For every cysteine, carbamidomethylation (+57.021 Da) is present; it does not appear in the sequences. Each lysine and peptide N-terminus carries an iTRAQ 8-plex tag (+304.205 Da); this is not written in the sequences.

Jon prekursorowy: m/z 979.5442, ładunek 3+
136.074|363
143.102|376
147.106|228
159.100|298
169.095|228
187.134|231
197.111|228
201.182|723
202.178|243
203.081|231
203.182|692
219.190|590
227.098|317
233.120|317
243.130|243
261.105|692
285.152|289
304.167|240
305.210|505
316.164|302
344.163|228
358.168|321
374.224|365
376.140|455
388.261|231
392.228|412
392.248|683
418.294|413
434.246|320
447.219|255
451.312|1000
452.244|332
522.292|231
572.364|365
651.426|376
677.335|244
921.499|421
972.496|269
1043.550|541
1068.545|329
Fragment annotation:
m/z 451.312: y1 +K
m/z 572.364: b3 +GPL
m/z 1043.550: b8
m/z 305.210: whole tag
Proposed sequence: GPLLDDGALLQAVSAGAASPEFTK
Probability correct: 60%
Lower-ranked matches: LTMMIPRRPQEGLRTDSAQK - 10%
Another sequence also explains some of the peaks.

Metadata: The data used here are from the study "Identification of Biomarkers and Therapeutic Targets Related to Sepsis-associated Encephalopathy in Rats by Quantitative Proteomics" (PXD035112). In terms of species, the sample is from Rattus norvegicus. Conditions of this sample: strain: Sprague-Dawley; material: whole brain tissue; time: 24 h after surgery; mixed groups: cecal ligation and puncture sepsis and sham surgery. Protease used: trypsin. Instrument of acquisition: TripleTOF 5600.